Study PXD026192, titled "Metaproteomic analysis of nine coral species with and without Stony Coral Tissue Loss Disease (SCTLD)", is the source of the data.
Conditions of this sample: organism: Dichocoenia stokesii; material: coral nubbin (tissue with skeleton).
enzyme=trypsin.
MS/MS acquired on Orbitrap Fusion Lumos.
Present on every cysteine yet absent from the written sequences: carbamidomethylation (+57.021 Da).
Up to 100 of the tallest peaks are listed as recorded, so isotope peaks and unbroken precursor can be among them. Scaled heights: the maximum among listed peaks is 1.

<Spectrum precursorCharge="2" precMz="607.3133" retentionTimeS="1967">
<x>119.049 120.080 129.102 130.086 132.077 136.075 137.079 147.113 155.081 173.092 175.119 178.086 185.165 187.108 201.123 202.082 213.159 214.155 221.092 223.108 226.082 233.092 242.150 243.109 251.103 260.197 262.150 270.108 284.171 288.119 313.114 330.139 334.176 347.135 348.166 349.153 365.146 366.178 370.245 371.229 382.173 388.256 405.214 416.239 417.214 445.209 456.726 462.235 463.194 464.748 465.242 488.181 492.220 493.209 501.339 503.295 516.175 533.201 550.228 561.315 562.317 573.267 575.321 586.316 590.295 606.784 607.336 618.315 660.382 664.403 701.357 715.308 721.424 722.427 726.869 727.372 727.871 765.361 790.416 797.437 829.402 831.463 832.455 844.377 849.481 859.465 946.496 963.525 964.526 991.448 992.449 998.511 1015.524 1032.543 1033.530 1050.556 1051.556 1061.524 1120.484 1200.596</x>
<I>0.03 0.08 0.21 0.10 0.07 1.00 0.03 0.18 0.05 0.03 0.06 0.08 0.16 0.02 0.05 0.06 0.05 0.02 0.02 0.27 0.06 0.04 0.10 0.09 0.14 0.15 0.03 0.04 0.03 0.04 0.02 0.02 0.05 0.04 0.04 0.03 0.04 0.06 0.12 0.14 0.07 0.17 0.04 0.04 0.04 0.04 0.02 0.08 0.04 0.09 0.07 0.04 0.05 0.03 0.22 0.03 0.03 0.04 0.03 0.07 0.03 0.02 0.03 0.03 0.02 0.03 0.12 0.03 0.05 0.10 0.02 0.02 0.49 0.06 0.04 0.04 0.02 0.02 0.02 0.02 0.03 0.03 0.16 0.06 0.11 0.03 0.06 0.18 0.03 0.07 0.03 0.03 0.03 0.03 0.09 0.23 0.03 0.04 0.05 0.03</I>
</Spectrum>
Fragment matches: y1+ +K 147.113, y2+ +I 260.197, y3+ +Q 388.256, y4+ +I 501.339, y5+ +Y 664.403, y6+ +G 721.424, y7+ +Q 849.481, y8+ +N 963.525, y9+ +S 1050.556, b2+ +YS 251.103, b3+ +N 365.146, b4+ +Q 493.209, b5+ +G 550.228, y1-H2O+ 129.102, y1-NH3+ 130.086, y3-H2O+ 370.245, y3-NH3+ 371.229, y7-NH3+ 832.455, y8-NH3+ 946.496, y9-H2O+ 1032.543, y9-NH3+ 1033.530, b2-H2O+ 233.092, b3-H2O+ 347.135, b5-NH3+ 533.201, a2+ 223.108, internal SN 202.082, internal IQ-CO 214.155, internal GY 221.092, internal IQ 242.150, internal NQ 243.109, internal SNQ 330.139, internal GYI 334.176, internal QGY 349.153, internal YIQ 405.214, internal QGYI 462.235, internal NQGY 463.194, immonium Y 136.075, immonium Y isotope 137.079, y6+ isotope 722.427, y8+ isotope 964.526, y9+ isotope 1051.556
Leading candidate: YSNQGYIQIK - 99%
PTMs: none | Calculated monoisotopic mass: 1212.6139 Da | Error: -1.5 ppm | Matched intensity: 66% | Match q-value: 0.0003 | Order taken from the database: none